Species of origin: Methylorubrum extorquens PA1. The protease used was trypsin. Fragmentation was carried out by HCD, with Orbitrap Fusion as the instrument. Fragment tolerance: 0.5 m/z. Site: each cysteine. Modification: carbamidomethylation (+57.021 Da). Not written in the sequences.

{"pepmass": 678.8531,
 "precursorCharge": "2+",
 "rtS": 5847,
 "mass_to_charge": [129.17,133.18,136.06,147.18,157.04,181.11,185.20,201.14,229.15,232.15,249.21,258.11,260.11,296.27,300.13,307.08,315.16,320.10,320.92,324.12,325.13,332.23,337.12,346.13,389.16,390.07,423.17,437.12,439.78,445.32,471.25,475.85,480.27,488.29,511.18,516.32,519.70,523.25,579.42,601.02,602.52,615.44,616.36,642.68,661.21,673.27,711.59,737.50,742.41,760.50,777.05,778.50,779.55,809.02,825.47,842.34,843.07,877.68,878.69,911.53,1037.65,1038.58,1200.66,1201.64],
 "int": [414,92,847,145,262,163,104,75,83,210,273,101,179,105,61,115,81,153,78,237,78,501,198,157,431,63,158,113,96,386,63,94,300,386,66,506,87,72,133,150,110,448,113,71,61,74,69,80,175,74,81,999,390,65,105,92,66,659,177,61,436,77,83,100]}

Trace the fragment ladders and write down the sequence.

Precursor at m/z 678.8531 and 2+, hence neutral mass 1355.692 Da.

y series, read from the C-terminus, starting from water plus a proton (19.018):
y1 147.18: +128.16 = K/Q
y3 332.23: +185.05 = possibly A + N, or G + K/Q (order not shown)
y4 445.32: +113.09 = L/I
y5 516.32: +71.00 = A
y6 615.44: +99.12 = V
y7 778.50: +163.06 = Y
y8 877.68: +99.18 = V
y9 1037.65: +159.97 = C(+57.02)
y10 1200.66: +163.01 = Y
From the end of the y ladder to the whole peptide (MH+): 156.04 = possibly R, or G + V (order not shown)

b series | from N-terminus | start H+ (1.007):
b ion 157.04: +156.03 = possibly R, or G + V (order not shown)
b ion 320.10: +163.06 = Y
b ion 480.27: +160.17 = C(+57.02)
b ion 579.42: +99.15 = V
b ion 742.41: +162.99 = Y

Combined: <gap 156.03>YCVYVAL<gap 185.05>(K/Q). These steps give only the mass of each gap. L is written for L/I.

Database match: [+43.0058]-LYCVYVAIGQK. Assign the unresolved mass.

[+43.0058]-L weighs 156.090, for the gap of 156.03.
GQ weighs 185.080, for the gap of 185.05.
Whole peptide: calculated 1355.691 Da, measured 1355.692.

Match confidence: 0.85
Ion assignments: 778.50 = y(7), 136.06 = imm(Y), 877.68 = y(8), 516.32 = y(5), 332.23 = y(3), 615.44 = y(6), 1037.65 = y(9), 129.17 = a(1), 779.55 = y(7) M+1, 445.32 = y(4), 480.27 = b(3), 157.04 = b(1), 878.69 = y(8) M+1, 742.41 = b(5), 320.10 = b(2), 601.02 = y(10)++, 147.18 = y(1), 579.42 = b(4), 616.36 = y(6) M+1, 258.11 = y(2)-NH3, 1200.66 = y(10), 315.16 = y(3)-NH3, 1038.58 = y(9) M+1, 760.50 = y(7)-H2O